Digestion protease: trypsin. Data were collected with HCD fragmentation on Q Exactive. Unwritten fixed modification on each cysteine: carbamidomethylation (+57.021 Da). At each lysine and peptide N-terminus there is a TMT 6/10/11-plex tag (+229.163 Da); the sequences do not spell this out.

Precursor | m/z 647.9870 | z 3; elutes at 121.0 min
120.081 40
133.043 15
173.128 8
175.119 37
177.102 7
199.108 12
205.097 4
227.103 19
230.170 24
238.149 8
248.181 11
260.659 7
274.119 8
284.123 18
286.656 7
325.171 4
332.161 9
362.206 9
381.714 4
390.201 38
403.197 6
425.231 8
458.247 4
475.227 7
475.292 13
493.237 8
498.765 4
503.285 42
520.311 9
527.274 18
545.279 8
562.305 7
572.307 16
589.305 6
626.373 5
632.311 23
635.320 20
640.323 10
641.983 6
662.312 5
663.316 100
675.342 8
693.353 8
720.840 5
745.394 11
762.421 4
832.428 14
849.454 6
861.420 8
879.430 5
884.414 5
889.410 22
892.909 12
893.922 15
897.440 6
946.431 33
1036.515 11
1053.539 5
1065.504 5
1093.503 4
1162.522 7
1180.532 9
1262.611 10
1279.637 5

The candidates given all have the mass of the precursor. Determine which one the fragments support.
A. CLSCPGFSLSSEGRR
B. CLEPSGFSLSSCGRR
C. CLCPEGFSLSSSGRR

It is C, CLCPEGFSLSSSGRR.

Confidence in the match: firm
Annotation:
- 120.08: imm F
- 133.04: imm C(cam)
- 175.12: y1
- 177.10: int. GF-28
- 199.11: int. PE-28
- 205.10: int. GF
- 227.10: int. PE
- 230.17: intact tag
- 274.12: int. LC
- 284.12: int. PEG
- 325.17: y6^2
- 362.21: a1
- 381.71: y7^2
- 390.20: b1
- 425.23: y8^2
- 458.25: y4-17
- 475.29: a2
- 498.77: y9^2
- 503.29: b2
- 527.27: y10^2
- 545.28: y5-17
- 562.31: y5
- 632.31: y6-17
- 635.32: a3
- 640.32: y12^2
- 641.98: precursor-18^3
- 663.32: b3
- 745.39: y7-17
- 762.42: y7
- 832.43: y8-17
- 849.45: y8
- 861.42: a5
- 884.41: b14^2
- 889.41: b5
- 946.43: b6
- 1036.52: y10-17
- 1053.54: y10
- 1065.50: a7
- 1093.50: b7
- 1162.52: b8-18
- 1180.53: b8
- 1262.61: y12-17
- 1279.64: y12